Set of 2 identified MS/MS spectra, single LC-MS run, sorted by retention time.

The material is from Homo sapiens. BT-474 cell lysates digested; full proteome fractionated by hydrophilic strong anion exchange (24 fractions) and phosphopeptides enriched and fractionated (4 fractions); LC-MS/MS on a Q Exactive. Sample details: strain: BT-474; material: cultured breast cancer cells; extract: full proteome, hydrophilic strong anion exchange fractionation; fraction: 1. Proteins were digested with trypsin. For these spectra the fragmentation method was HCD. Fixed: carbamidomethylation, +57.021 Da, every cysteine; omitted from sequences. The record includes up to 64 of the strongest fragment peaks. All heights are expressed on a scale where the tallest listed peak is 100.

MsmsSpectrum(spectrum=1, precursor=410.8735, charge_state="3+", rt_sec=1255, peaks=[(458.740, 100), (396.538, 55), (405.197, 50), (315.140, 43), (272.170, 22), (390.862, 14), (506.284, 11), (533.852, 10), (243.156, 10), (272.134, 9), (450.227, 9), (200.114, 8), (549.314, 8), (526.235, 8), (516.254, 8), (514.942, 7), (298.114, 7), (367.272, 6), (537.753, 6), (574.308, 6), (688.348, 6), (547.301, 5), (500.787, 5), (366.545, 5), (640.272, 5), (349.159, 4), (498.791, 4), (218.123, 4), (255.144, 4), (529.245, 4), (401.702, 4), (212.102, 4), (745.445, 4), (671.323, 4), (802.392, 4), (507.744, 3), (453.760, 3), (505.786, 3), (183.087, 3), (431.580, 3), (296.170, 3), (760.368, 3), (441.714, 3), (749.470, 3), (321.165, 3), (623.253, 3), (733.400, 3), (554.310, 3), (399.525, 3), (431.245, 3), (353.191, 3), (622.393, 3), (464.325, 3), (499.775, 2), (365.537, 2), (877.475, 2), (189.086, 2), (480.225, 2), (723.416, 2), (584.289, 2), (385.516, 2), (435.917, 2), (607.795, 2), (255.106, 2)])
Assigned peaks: y7++ = 458.740; precursor-NH3+++ = 405.197; b2 = 315.140; y2 = 272.170; y7-NH3++ = 450.227; b1 = 200.114; b4 = 526.235; y8++ = 516.254; b2-NH3 = 298.114; y4-NH3 = 574.308; y5-NH3 = 688.348; b5 = 640.272; y2-NH3 = 255.144; y6-NH3++ = 401.702; internal PN = 212.102; y6-NH3 = 802.392; y8-NH3++ = 507.744; y4++ = 296.170; b5-NH3 = 623.253; y5++ = 353.191; b7++ = 480.225; b4-NH3++ = 255.106
Top hit: [+43.0058]-RDPNNYRPR, almost certain
Share of listed intensity explained: 56%

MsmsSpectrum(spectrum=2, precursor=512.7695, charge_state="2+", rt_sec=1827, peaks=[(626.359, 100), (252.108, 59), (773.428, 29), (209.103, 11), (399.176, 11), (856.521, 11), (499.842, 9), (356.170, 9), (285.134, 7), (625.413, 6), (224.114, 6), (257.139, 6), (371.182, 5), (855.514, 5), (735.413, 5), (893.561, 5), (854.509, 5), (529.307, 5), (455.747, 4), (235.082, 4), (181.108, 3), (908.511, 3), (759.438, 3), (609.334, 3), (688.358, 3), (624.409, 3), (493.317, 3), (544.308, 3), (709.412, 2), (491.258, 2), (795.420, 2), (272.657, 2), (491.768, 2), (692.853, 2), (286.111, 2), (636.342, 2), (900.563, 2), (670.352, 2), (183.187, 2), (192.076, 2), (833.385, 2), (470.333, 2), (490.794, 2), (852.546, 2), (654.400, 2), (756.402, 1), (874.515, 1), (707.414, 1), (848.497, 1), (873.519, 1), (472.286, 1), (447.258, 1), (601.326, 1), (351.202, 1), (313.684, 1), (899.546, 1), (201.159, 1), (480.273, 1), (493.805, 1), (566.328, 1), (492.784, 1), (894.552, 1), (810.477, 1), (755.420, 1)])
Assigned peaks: y6 = 626.359; b2 = 252.108; y7 = 773.428; b3 = 399.176; internal HF = 285.134; a2 = 224.114; internal HF-CO = 257.139; a3 = 371.182; y5 = 529.307; y8++ = 455.747; y6-NH3 = 609.334; y7-NH3 = 756.402; y4 = 472.286; internal PGPV = 351.202; y6++ = 313.684; y7-H2O = 755.420
Top hit: [+43.0058]-AHFPGPVTR, almost certain
Share of listed intensity explained: 64%